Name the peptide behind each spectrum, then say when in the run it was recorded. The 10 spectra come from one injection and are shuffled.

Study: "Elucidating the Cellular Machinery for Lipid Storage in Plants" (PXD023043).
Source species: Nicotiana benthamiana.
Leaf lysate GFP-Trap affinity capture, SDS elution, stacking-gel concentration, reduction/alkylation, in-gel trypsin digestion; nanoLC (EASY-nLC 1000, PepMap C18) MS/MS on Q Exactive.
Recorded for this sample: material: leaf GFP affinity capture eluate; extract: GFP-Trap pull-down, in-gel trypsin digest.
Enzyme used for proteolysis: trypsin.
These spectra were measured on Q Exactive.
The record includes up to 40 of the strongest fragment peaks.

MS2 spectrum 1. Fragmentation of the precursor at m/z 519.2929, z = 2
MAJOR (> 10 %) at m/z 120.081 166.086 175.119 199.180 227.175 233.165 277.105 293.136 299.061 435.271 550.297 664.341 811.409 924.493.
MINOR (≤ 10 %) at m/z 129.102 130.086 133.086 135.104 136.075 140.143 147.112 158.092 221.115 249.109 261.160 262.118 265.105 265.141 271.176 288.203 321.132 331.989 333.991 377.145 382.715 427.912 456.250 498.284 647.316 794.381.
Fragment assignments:
175.119 y1 +R
288.203 y2 +L
435.271 y3 +F
550.297 y4 +D
664.341 y5 +N
811.409 y6 +F
924.493 y7 +L
227.175 b2 +LL
158.092 y1-NH3
271.176 y2-NH3
647.316 y5-NH3
794.381 y6-NH3
199.180 a2
233.165 int(LF-CO)
261.160 int(LF)
262.118 int(FN)
377.145 int(FND)
120.081 F immonium
Call: LLFNDFLR (secure)
RT (min): 51.4

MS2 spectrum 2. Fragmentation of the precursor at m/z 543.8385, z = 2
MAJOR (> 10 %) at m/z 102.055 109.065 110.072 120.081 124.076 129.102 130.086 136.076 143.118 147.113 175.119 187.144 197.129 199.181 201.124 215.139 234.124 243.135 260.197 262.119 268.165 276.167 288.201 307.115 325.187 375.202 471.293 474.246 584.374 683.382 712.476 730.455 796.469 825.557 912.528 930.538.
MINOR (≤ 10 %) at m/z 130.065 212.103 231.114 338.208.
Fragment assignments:
147.113 y1 +K
260.197 y2 +I
471.293 y4 +PN
584.374 y5 +L
712.476 y6 +K
825.557 y7 +L
262.119 b2 +NF
375.202 b3 +L
129.102 y1-H2O
130.086 y1-NH3
234.124 a2
325.187 int(LPN)
120.081 F immonium
Call: NFLKLPNIK (secure)
RT (min): 37.2

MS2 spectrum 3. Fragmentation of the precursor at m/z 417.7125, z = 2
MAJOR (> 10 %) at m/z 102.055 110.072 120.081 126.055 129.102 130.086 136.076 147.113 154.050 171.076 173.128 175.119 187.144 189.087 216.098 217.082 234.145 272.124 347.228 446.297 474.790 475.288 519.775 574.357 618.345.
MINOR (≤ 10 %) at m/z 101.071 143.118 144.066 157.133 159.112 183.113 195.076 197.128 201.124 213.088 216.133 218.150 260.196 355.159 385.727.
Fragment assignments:
147.113 y1 +K
234.145 y2 +S
347.228 y3 +L
446.297 y4 +V
618.345 y6 +GD
217.082 b2 +SE
129.102 y1-H2O
130.086 y1-NH3
216.133 y2-H2O
189.087 a2
173.128 int(LS-CO)
183.113 int(LS-H2O)
201.124 int(LS)
272.124 int(GDV)
102.055 E immonium
Call: SEGDVLSK (secure)
RT (min): 16.2

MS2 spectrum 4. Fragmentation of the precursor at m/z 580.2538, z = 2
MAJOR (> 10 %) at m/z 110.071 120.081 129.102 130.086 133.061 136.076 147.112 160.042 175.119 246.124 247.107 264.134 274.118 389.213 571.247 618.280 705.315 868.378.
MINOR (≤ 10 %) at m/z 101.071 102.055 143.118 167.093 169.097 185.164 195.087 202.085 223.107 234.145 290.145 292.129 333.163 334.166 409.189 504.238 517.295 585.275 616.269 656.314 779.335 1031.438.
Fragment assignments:
175.119 y1 +R
290.145 y2 +D
389.213 y3 +V
504.238 y4 +D
618.280 y5 +N
705.315 y6 +S
868.378 y7 +Y
1031.438 y8 +Y
292.129 b2 +QY
274.118 b2-H2O
101.071 a1
264.134 a2
571.247 parent-H2O²⁺
136.076 Y immonium
Call: QYYSNDVDR (secure)
RT (min): 19.7

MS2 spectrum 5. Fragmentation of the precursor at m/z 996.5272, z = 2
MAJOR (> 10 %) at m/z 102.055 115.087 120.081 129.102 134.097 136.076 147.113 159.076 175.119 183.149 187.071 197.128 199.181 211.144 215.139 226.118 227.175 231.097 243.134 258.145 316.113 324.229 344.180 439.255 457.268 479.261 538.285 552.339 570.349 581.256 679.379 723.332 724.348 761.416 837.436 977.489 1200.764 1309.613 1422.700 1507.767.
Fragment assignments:
147.113 y1 +K
538.285 y4 +YEV
724.348 y6 +GE
837.436 y7 +I
1309.613 y11
1422.700 y12 +L
227.175 b2 +IL
457.268 b4 +TE
570.349 b5 +L
129.102 y1-H2O
439.255 b4-H2O
552.339 b5-H2O
199.181 a2
344.180 int(LTE)
102.055 E immonium
136.076 Y immonium
Call: ILTELLDELDIGEYEVK (secure)
RT (min): 59.9

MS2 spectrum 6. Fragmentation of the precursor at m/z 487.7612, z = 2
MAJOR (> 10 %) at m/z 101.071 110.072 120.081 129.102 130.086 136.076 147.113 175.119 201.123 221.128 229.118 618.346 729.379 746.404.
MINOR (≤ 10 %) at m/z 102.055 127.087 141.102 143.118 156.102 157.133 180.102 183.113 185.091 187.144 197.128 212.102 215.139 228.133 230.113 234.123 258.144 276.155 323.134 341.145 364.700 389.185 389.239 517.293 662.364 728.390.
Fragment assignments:
147.113 y1 +K
276.155 y2 +E
389.239 y3 +L
517.293 y4 +Q
618.346 y5 +T
746.404 y6 +Q
229.118 b2 +DI
129.102 y1-H2O
130.086 y1-NH3
258.144 y2-H2O
728.390 y6-H2O
729.379 y6-NH3
364.700 y6-H2O²⁺
201.123 a2
212.102 int(QT-H2O)
230.113 int(QT)
101.071 Q immonium
102.055 E immonium
Call: DIQTQLEK (secure)
RT (min): 24.9

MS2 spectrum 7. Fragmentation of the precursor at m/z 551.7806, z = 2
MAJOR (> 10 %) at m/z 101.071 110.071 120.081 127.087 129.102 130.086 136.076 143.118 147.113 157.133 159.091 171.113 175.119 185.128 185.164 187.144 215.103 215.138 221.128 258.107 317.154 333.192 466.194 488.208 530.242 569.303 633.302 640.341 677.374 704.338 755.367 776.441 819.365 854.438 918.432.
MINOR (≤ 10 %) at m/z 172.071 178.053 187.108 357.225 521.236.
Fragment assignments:
175.119 y1 +R
633.302 y5
317.154 y5²⁺
704.338 y6 +A
819.365 y7 +D
918.432 y8 +V
185.128 b2 +AL
357.225 y3-CH4SO
569.303 y5-CH4SO
640.341 y6-CH4SO
755.367 y7-CH4SO
854.438 y8-CH4SO
157.133 a2
187.108 int(VD-CO)
215.103 int(VD)
Call: ALVDAPDM[Oxidation]VR (secure)
RT (min): 26.2

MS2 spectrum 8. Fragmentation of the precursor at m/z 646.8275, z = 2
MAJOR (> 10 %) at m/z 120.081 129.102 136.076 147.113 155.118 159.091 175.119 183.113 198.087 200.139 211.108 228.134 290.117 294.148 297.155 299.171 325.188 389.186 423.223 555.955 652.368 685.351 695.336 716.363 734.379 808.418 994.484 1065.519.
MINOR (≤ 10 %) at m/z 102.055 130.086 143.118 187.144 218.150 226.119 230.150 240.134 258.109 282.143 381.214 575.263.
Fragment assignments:
147.113 y1 +K
218.150 y2 +A
381.214 y3 +Y
695.336 y6 +GQE
808.418 y7 +I
994.484 y9 +GE
1065.519 y10 +A
228.134 b2 +NL
299.171 b3 +A
129.102 y1-H2O
130.086 y1-NH3
211.108 b2-NH3
282.143 b3-NH3
200.139 a2
258.109 int(QE)
102.055 E immonium
136.076 Y immonium
Call: NLAGEIGQEYAK (secure)
RT (min): 33.5

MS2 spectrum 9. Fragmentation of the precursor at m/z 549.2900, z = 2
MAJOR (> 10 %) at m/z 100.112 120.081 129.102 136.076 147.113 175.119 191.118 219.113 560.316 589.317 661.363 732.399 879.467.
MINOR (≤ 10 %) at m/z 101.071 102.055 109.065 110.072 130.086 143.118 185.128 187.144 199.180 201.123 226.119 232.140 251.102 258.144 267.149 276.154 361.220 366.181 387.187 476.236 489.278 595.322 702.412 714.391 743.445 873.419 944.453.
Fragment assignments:
175.119 y1 +R
361.220 y3 +SV
489.278 y4 +Q
560.316 y5 +A
661.363 y6 +T
732.399 y7 +A
879.467 y8 +F
219.113 b2 +AF
366.181 b3 +F
714.391 y7-H2O
191.118 a2
101.071 Q immonium
120.081 F immonium
Call: AFFATAQSVR (secure)
RT (min): 31.7

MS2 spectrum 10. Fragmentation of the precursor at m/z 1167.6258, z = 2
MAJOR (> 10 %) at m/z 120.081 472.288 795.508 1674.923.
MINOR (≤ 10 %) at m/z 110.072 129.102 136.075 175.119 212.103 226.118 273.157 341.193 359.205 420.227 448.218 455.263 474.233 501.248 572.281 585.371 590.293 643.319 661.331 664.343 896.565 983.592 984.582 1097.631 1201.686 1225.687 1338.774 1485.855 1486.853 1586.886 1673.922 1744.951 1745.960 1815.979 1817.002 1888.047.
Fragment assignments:
472.288 y4
585.371 y5 +I
795.508 y7 +PL
896.565 y8 +T
983.592 y9 +S
1097.631 y10 +N
1225.687 y11 +Q
1338.774 y12 +L
1485.855 y13 +F
1586.886 y14 +T
1673.922 y15 +S
1744.951 y16 +A
1815.979 y17 +A
448.218 b5
590.293 b7 +AA
661.331 b8 +A
455.263 y4-NH3
501.248 b6-H2O
572.281 b7-H2O
643.319 b8-H2O
420.227 a5
341.193 int(PSR)
120.081 F immonium
1486.853 y13 iso1
1674.923 y15 iso1
1745.960 y16 iso1
Call: FGSGVAAASTFLQNSTPLIPSRI (secure)
RT (min): 55.1